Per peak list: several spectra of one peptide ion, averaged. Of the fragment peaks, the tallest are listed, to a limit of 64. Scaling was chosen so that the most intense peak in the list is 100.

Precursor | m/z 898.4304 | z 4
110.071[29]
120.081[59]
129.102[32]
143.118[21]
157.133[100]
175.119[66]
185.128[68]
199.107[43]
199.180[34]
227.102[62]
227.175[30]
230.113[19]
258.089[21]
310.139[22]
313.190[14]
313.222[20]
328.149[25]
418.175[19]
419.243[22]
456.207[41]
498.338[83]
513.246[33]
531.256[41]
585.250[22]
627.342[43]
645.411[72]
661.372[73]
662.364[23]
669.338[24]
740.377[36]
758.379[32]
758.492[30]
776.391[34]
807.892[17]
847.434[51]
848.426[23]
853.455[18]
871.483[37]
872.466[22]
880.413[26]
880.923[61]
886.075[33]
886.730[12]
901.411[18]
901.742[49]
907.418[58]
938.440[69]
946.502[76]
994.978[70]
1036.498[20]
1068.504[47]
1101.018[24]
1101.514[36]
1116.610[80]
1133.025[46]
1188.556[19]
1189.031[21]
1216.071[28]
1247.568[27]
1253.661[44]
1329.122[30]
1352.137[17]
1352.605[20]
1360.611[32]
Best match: AIAGSMIGGIPETQEM(+15.99)LDFC(+57.02)AEHGIVADIEMIR (near certain)
Mods: oxidation on M16 and carbamidomethylation on C20 | Share of listed intensity explained: 73% | Cleavages seen: 19 of 32 | Source protein: Aldehyde reductase YahK (yahK, P75691)
Peak identities: y1 (175.119), y3 (419.243), y5 (661.372), y6 (776.391), y7 (847.434), y8 (946.502), y10 (1116.610), y11 (1253.661), y11^2 (627.342), y15^2 (880.923), y16^2 (938.440), y17^2 (994.978), y18^2 (1068.504), y19^2 (1133.025), y21^2 (1247.568), y23^2 (1360.611), y23^3 (907.418), b2 (185.128), b4 (313.190), b6 (531.256), b9 (758.379), b10 (871.483), y18-CH4SO^2 (1036.498), y19-CH4SO^2 (1101.018), y20-NH3^2 (1188.556), y23-NH3^2 (1352.137), b6-H2O (513.246), b9-H2O (740.377), b10-H2O (853.455), a2 (157.133), PE-CO internal (199.107), PE internal (227.102), TQ internal (230.113), PET-H2O internal (310.139), PET internal (328.149), PETQ internal (456.207), PETQE internal (585.250), immonium H (110.071), immonium F (120.081), y5+i (662.364), y7+i (848.426), y19-CH4SO^2+i (1101.514)

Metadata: The specimen is from Escherichia coli. Ions fragmented via HCD.